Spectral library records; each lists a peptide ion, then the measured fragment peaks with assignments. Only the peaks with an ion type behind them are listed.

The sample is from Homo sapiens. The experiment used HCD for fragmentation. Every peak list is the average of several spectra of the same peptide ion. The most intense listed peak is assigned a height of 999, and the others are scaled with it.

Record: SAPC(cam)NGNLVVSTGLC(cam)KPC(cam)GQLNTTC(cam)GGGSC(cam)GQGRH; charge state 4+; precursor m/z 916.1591
131.081 742 a_2
133.043 606 imm C(cam)
156.077 496 y_1
159.076 360 b_2
228.134 165 a_3
369.200 339 y_3
372.134 251 int(PC(cam)N)
443.172 178 int(APC(cam)N)
486.707 290 y_10 2+
543.198 293 int(PC(cam)NGN)
554.280 341 y_5
566.723 417 y_11 2+
617.247 215 y_12 2+
656.282 424 int(PC(cam)NGNL)
667.770 156 y_13 2+
714.311 192 y_6
801.344 216 y_7
858.363 308 y_8
876.643 196 y_33 4+
876.889 387 y_33 4+ M+1
877.141 764 y_33 4+ M+2
877.391 994 y_33 4+ M+3
972.407 999 y_10
993.907 143 y_19-NH3 2+
1002.417 645 y_19 2+
1132.437 954 y_11
1146.475 140 y_21 2+
1146.979 290 y_21 2+ M+1
1231.532 172 y_23 2+
1233.490 478 y_12
1325.572 329 y_25 2+
1334.531 190 y_13
1375.103 247 y_26 2+
1375.606 495 y_26 2+ M+1
1448.573 140 y_14
Certainty: very strong

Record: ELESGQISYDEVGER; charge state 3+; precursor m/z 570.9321
136.076 902 imm Y
145.060 87 int(SG)
158.092 145 y_1-NH3
159.076 221 int(GE-CO)
169.060 86 int(GE-H2O)
175.119 487 y_1
186.088 460 int(GQ)
187.072 333 int(GE)
199.070 90 int(ES-H2O)
201.123 146 int(IS)
215.140 308 a_2
217.082 103 int(ES)
223.108 383 int(SY-CO)
225.123 201 b_2-H2O
243.134 203 b_2
245.077 117 int(DE)
251.102 237 int(SY)
273.119 346 int(SGQ)
279.098 158 int(YD)
344.154 84 y_3-NH3
354.166 190 b_3-H2O
361.184 391 y_3
366.135 122 int(SYD)
372.179 114 b_3
441.198 116 b_4-H2O
442.239 185 y_4-H2O
443.227 83 y_4-NH3
460.251 574 y_4
589.291 489 y_5
626.283 122 b_6-H2O
644.291 173 b_6
704.321 999 y_6
867.384 616 y_7
937.397 82 y_8-NH3
954.416 700 y_8
955.435 258 y_8 M+1
1067.513 116 y_9
Certainty: very strong